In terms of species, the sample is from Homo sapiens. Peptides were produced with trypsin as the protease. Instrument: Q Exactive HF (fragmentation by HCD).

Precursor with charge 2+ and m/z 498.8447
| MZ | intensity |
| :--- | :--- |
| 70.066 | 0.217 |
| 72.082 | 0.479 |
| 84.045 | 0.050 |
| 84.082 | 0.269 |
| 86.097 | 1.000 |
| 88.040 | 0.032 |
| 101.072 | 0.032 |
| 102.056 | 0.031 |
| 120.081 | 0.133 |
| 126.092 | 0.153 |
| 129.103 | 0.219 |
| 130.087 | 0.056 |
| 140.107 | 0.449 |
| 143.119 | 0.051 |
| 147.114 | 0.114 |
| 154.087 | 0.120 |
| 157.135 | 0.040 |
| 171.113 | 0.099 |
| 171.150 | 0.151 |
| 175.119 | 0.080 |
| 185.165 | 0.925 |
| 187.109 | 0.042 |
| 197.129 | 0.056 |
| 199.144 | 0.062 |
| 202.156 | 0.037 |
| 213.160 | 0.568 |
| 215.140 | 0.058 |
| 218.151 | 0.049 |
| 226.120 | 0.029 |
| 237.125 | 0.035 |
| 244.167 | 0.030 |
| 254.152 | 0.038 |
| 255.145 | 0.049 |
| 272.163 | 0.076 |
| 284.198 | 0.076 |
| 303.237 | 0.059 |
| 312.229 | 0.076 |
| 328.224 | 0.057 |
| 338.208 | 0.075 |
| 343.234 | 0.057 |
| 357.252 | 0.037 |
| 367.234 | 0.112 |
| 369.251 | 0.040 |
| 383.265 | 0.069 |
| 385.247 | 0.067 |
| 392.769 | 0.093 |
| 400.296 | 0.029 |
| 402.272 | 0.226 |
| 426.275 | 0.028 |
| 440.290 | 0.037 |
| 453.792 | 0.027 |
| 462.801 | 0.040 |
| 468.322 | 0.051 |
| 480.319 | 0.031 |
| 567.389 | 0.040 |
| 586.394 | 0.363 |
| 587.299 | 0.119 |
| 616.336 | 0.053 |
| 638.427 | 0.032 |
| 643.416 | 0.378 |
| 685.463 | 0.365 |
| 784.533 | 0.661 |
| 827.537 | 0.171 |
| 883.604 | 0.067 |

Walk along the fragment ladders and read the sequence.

Precursor: m/z 498.8447; charge: 2+; neutral mass: 995.675 Da.

y series from the C-terminal end, starting value H2O + H+ (19.018):
y1 147.114: +128.096 = K
y2 218.151: +71.037 = A
y? 402.272: +184.121 = a mass that would fit A + L/I
y? 586.394: +184.122 = a mass that would fit A + L/I
y? 685.463: +99.069 = V
y? 784.533: +99.070 = V
y? 883.604: +99.071 = V
Intact peptide (MH+) less the final y ion: 113.08 = L/I

Series: b; read from: N-terminus; start: a proton (1.007):
b2 213.160: +212.153 = a mass that would fit L/I + V
b3 312.229: +99.069 = V

Partial sequence: LVVV{184.122}{184.121}AK. L is written for L/I.

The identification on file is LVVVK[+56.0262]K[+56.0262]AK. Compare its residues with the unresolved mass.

184.122 Da is K[+56.0262], whose residues add up to 184.121.
184.121 Da is K[+56.0262], whose residues add up to 184.121.
Peptide mass: 995.674 Da (calculated).

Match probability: 90%
Annotation:
72.082 immonium V
84.082 immonium K-NH3
86.097 immonium L/I
129.103 y1-H2O
130.087 y1-NH3
147.114 y1
171.150 internal-VV-CO
185.165 a2
199.144 internal-VV
213.160 b2
218.151 y2
284.198 internal-VK[+56.0262]
312.229 b3
343.234 y5²⁺
369.251 internal-K[+56.0262]K[+56.0262]
383.265 internal-VVK[+56.0262]
385.247 y3-NH3
392.769 y6²⁺
402.272 y3
440.290 internal-K[+56.0262]K[+56.0262]A
468.322 internal-VK[+56.0262]K[+56.0262]
567.389 internal-VVK[+56.0262]K[+56.0262]
586.394 y4
685.463 y5
784.533 y6
883.604 y7